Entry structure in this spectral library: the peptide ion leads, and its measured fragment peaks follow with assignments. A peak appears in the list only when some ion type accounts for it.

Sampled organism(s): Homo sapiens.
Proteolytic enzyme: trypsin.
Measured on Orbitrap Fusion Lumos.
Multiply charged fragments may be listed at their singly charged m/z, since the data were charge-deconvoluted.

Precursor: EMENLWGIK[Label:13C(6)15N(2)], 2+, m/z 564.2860
867.484 ... 9999 <y7>; 850.463 ... 3491 <y7-NH3>; 738.439 ... 6071 <y6>; 624.396 ... 2561 <y5>; 599.252 ... 2187 <b5-H2O>; 511.313 ... 5484 <y4>; 325.233 ... 5509 <y3>; 243.080 ... 2526 <b2-H2O>
233.095 ... 2472 <a2>; 155.127 ... 3557 <y1>; 137.116 ... 2361 <y1-H2O>
How sure: 99%